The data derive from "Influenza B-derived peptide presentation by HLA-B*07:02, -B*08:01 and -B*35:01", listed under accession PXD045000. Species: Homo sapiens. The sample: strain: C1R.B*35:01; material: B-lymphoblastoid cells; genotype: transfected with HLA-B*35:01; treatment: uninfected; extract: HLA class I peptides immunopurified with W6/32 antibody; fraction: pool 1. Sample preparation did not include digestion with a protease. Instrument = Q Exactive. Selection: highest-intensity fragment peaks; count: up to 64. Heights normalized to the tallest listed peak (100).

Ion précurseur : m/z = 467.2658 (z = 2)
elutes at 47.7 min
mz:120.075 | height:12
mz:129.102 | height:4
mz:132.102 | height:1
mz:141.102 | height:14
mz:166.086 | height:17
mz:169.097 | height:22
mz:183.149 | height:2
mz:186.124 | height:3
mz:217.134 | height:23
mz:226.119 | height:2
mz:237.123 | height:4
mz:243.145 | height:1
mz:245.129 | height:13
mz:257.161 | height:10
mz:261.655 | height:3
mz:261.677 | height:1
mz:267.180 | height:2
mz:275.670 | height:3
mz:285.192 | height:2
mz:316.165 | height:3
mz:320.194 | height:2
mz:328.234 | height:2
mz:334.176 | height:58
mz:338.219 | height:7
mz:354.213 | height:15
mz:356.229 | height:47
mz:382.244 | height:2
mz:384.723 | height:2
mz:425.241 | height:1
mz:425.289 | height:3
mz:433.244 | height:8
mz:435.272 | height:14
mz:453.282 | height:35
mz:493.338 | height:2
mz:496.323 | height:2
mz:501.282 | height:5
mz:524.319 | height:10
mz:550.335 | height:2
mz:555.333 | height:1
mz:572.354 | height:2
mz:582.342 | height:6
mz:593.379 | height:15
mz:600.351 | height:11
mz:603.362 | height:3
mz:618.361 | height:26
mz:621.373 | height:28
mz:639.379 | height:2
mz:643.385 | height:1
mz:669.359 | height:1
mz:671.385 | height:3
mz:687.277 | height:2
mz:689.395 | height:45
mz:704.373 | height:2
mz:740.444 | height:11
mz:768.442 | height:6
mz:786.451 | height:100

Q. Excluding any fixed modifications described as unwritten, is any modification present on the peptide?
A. None to report.

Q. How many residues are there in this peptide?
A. It has 9 residues.

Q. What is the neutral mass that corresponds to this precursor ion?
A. Multiplying (m/z − 1.00728) by 2 gives a neutral mass of 932.517 Da.

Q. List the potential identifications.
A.
  FPAGKVPAF, probability 0.99

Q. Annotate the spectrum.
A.
* 141.102 = int(PA-CO)
* 166.086 = y_1
* 169.097 = int(PA)
* 186.124 = int(GK)
* 217.134 = a_2
* 226.119 = int(PAG)
* 237.123 = y_2
* 245.129 = b_2
* 257.161 = int(AGK)
* 285.192 = int(GKV)
* 316.165 = b_3
* 334.176 = y_3
* 354.213 = int(PAGK)
* 356.229 = int(AGKV)
* 382.244 = int(GKVP)
* 384.723 = b_8++
* 433.244 = y_4
* 453.282 = int(PAGKV)
* 501.282 = b_5
* 550.335 = int(PAGKVP)
* 572.354 = a_6
* 582.342 = b_6-H2O
* 600.351 = b_6
* 618.361 = y_6
* 689.395 = y_7
* 740.444 = a_8
* 768.442 = b_8
* 786.451 = y_8